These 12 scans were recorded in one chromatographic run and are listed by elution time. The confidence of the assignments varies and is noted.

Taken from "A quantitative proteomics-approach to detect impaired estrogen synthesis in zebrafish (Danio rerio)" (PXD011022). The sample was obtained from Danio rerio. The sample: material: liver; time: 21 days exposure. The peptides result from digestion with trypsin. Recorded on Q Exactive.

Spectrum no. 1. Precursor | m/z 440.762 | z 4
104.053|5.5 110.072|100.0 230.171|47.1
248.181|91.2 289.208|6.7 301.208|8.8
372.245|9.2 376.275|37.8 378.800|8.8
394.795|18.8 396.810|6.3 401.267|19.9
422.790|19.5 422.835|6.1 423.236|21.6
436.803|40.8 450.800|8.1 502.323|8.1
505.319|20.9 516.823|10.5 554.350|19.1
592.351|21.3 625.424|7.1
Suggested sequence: unidentified

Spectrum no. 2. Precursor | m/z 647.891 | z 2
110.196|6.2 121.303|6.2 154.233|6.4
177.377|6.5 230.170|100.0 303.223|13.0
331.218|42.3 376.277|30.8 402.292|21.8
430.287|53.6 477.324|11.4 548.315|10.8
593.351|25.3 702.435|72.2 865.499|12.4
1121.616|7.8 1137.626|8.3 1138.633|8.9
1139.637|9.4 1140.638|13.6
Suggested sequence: unknown

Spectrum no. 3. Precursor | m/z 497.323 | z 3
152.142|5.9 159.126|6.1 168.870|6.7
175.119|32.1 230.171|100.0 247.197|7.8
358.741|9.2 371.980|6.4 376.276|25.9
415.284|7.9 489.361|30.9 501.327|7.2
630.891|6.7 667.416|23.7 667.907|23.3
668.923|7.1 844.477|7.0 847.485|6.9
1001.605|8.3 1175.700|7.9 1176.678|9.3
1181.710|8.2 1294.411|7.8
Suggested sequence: [TMT6plex]-FRQLQVLK[TMT6plex] (favoured)
Fragment matches:
intact tag: 230.17
y2: 489.36
y1: 376.28
y4^2: 358.74
b6: 1001.61
y5^2: 415.28

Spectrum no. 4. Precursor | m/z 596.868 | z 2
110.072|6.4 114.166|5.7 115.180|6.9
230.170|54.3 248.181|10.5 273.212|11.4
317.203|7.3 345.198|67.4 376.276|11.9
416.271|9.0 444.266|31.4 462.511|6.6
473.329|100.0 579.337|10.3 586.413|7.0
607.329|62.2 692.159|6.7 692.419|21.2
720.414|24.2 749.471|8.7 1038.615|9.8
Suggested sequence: unidentified

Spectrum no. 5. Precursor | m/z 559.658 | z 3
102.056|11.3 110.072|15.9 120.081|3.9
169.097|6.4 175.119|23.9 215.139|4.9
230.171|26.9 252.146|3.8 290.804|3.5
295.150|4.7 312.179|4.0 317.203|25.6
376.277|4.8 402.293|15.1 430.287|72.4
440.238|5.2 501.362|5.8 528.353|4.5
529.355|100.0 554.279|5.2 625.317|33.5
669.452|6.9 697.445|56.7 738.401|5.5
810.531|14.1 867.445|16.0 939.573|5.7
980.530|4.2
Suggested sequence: none found

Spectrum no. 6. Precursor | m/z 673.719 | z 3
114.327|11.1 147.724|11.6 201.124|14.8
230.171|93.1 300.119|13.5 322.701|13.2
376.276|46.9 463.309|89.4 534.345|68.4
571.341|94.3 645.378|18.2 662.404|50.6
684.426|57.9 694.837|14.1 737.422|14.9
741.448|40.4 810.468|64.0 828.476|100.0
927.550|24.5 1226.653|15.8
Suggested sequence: unassigned

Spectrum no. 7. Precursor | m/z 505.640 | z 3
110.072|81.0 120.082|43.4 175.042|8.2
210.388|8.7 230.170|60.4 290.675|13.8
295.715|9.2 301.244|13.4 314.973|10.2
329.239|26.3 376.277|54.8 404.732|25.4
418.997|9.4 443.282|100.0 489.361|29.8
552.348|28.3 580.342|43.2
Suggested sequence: no confident match

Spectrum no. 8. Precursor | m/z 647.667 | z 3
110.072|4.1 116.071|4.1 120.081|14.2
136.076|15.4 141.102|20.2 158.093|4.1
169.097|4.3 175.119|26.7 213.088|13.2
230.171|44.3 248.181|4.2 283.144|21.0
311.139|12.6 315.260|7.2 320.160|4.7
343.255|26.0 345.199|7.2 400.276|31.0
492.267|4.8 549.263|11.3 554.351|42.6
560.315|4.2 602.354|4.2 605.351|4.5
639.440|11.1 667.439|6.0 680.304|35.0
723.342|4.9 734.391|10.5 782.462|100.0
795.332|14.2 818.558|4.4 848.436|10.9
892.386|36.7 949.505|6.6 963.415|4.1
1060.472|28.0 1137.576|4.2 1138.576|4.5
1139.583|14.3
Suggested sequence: no reliable match

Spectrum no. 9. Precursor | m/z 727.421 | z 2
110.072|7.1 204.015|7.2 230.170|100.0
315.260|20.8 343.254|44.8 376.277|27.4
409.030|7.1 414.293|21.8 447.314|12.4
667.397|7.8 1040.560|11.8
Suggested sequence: [TMT6plex]-LAPFEGYAK[TMT6plex] (probable)
Fragment matches:
intact tag: 230.17
b1: 343.25
y1: 376.28
b2: 414.29
a1: 315.26
y2: 447.31
y7: 1040.56
y4: 667.40

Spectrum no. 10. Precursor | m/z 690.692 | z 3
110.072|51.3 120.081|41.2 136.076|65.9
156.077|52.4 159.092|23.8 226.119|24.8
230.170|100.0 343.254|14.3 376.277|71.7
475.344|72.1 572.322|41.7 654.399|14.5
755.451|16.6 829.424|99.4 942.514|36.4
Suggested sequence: [TMT6plex]-VQDAEGLYC[Carbamidomethyl]SGWVK[TMT6plex] (probable)
Fragment matches:
intact tag: 230.17
b6: 829.42
y2: 475.34
y1: 376.28
immonium Y: 136.08
b3: 572.32
b7: 942.51
immonium W: 159.09

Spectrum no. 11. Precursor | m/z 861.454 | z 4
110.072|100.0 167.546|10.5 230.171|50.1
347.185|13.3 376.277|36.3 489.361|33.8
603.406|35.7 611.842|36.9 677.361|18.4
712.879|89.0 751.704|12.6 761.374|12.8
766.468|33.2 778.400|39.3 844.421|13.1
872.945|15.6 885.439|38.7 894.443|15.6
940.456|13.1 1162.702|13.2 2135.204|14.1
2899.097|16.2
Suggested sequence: [TMT6plex]-YDK[TMT6plex]IEDMAMMTHLNEPSVLYNLK[TMT6plex] (probable)
Fragment matches:
immonium H: 110.07
b8^2: 712.88
intact tag: 230.17
b9^2: 778.40
b11-H2O^2: 885.44
b6^2: 611.84
y1: 376.28
y3: 603.41
y2: 489.36
y4: 766.47
b7^2: 677.36
b11^2: 894.44
y8: 1162.70

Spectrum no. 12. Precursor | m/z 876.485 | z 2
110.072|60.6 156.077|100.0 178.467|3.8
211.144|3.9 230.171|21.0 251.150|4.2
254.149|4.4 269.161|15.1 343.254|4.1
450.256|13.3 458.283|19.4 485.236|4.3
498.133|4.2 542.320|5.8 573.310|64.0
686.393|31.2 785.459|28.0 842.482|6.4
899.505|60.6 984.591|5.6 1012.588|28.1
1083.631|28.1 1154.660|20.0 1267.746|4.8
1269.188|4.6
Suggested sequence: not identified